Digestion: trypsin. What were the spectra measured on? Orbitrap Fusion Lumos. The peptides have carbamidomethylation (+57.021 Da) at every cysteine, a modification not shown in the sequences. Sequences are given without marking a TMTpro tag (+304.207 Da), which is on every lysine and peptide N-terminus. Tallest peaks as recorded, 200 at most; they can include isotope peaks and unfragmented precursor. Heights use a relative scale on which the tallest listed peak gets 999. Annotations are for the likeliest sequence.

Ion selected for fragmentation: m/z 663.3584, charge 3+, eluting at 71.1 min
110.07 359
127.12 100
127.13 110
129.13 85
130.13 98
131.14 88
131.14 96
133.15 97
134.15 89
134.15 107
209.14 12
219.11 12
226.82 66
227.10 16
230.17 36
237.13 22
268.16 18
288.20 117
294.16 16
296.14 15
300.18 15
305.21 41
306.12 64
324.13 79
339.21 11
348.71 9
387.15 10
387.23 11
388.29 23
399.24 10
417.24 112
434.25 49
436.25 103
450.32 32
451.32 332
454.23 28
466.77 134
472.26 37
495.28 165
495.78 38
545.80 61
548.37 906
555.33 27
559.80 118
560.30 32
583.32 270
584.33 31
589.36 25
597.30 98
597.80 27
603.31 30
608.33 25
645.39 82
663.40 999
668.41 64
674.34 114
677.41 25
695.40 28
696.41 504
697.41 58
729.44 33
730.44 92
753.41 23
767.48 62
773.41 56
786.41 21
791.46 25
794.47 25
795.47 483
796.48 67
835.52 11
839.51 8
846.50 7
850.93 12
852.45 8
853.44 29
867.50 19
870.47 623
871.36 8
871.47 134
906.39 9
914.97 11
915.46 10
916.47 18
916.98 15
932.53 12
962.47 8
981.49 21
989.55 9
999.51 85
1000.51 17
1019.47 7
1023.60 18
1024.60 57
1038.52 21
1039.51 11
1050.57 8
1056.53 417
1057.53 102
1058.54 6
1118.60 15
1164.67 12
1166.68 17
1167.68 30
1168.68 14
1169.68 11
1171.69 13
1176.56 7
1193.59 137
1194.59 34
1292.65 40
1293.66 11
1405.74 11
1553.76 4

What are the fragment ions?
y8 = 870.47 | b3 = 696.41 | b4 = 795.47 | y10 = 1056.53 | immonium H = 110.07 | b2 = 583.32 | b6++ = 495.28 | y11 = 1193.59 | b5++ = 466.77 | y8 isotope = 871.47 | b7++ = 559.80 | y2 = 288.20 | y6 = 674.34 | y3 = 417.24 | reporter = 127.13 | reporter = 134.15 | b1 = 436.25 | y10 isotope = 1057.53 | reporter = 127.12 | y11++ = 597.30 | reporter = 130.13 | reporter = 133.15 | reporter = 131.14 | reporter = 134.15 | reporter = 131.14 | reporter = 129.13 | y9 = 999.51 | int HGE = 324.13 | b4 isotope = 796.48 | a3 = 668.41 | int HGE-H2O = 306.12 | a4 = 767.48 | b3 isotope = 697.41 | y7 = 773.41 | whole tag = 305.21 | y12 = 1292.65 | b6++ isotope = 495.78 | y11 isotope = 1194.59 | b7++ isotope = 560.30 | b2 isotope = 584.33 | y5 = 603.31 | y8-NH3 = 853.44 | int PVAAD = 454.23 | y11++ isotope = 597.80 | a2 = 555.33 | b8++ = 608.33 | int VH = 237.13 | y9-H2O = 981.49 | b12++ = 786.41 | y10-H2O = 1038.52 | int PVA = 268.16 | y9 isotope = 1000.51 | int EP = 227.10 | int VHG = 294.16 | b7 = 1118.60 | int VH-CO = 209.14 | b5 = 932.53 | b13++ = 850.93 | y12 isotope = 1293.66 | y13 = 1405.74 | y10-NH3 = 1039.51 | int AADE = 387.15 | y3-H2O = 399.24 | b6 = 989.55 | y8-H2O = 852.45 | y11-NH3 = 1176.56 | y10 2nd isotope = 1058.54

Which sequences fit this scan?
MFLVHGEPVAADELR, 0.99

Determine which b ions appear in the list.
b1, b2, b3, b4, b5, b6, b7, b8, b12 and b13.

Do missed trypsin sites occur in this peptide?
Count: 0.